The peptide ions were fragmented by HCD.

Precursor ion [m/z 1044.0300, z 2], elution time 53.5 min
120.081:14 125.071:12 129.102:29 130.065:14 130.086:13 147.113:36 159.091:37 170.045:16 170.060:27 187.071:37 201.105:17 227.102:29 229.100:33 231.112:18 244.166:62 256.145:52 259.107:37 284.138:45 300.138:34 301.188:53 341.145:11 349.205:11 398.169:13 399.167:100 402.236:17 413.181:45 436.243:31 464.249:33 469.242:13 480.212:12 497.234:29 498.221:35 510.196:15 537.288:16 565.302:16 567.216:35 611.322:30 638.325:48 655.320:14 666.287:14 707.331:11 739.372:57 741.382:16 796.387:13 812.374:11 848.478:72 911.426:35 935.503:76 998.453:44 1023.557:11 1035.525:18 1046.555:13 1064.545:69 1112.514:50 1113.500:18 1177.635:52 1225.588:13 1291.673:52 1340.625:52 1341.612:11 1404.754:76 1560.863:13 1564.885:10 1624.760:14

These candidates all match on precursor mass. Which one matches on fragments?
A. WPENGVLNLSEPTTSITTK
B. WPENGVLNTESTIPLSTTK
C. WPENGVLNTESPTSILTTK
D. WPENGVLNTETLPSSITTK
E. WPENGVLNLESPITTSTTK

E fits best.

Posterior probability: 90%
Assigned peaks: y_9+ 935.50; y_13+ 1404.75; y_8+ 848.48; y_10+ 1064.55; a_2+ 256.15; y_11+ 1177.64; y_12+ 1291.67; y_6+ 638.33; b_2+ 284.14; b_3+ 413.18; immonium W 159.09; y_1+ 147.11; b_5-NH3+ 567.22; y_4+ 436.24; internal PE 227.10; internal PENGV 497.23; y_1-H2O+ 129.10; precursor-NH3++ 1035.53; y_5+ 537.29; b_4-NH3+ 510.20; b_6-NH3+ 666.29; internal PENG 398.17; y_1-NH3+ 130.09; b_7+ 796.39; y_15+ 1560.86; internal PEN 341.15; y_3+ 349.21